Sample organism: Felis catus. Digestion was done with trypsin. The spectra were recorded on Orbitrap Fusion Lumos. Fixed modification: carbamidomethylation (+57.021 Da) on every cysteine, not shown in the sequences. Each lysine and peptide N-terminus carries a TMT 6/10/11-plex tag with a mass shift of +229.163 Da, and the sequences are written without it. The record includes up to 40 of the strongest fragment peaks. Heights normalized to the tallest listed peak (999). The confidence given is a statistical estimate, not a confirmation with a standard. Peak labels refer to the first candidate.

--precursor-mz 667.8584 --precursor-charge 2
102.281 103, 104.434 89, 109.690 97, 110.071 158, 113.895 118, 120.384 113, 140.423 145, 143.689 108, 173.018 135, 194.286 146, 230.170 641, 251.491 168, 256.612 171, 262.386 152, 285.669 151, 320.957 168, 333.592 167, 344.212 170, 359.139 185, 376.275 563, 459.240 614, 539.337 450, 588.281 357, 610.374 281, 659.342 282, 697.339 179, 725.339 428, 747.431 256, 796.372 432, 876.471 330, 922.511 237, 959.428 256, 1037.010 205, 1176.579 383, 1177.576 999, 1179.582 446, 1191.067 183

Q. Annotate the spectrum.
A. {"376.275": "y1", "539.337": "y2", "610.374": "y3", "747.431": "y4", "876.471": "y5", "344.212": "b1", "459.240": "b2", "588.281": "b3", "725.339": "b4", "796.372": "b5", "659.342": "precursor-NH3^2", "110.071": "immonium H", "230.170": "intact tag"}

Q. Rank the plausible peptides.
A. NDEHAYK, 99%

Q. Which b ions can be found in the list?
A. b1, b2, b3, b4 and b5.